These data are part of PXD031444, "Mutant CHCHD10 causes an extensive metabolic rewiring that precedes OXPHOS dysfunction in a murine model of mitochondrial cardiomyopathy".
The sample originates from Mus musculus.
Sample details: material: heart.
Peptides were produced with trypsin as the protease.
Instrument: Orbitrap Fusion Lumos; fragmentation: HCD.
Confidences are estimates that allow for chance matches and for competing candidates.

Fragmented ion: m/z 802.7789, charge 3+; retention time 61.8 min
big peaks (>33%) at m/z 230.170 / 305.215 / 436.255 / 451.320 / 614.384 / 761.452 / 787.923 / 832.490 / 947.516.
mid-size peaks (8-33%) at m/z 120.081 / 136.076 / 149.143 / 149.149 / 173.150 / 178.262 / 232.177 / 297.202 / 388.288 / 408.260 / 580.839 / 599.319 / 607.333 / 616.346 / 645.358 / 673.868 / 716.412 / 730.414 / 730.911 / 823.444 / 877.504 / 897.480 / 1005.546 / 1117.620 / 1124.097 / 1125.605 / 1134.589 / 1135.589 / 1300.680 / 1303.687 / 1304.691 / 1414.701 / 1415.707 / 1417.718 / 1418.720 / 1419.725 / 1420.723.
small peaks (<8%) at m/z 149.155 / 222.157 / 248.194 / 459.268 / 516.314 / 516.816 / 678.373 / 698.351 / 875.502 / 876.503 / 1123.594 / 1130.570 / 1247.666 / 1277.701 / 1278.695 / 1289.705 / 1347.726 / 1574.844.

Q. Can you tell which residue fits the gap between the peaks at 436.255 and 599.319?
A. The difference is 163.064, which corresponds to tyrosine (Y), residue mass 163.063.

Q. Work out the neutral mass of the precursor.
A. Take the m/z, subtract 1.00728, multiply what remains by 3, and you get 2405.315 Da.

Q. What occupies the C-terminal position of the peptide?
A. K, that is, lysine.

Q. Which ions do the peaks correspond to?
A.
- Imm-F, 120.081
- Imm-Y, 136.076
- tag ion, 305.215
- a1, 408.260
- b1, 436.255
- y1, 451.320
- b3^2, 516.314
- b3^2 M+1, 516.816
- b4^2, 580.839
- b2, 599.319
- y2, 614.384
- b5^2, 645.358
- b6^2, 673.868
- b7^2, 730.414
- b7^2 M+1, 730.911
- y3, 761.452
- b8^2, 787.923
- b9^2, 823.444
- y4, 832.490
- y5, 947.516
- y7, 1117.620
- b5, 1289.705
- b8, 1574.844

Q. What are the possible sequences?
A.
- (tmtpro)-MYK(tmtpro)EEGLN(deam)AFYK(tmtpro): 0.99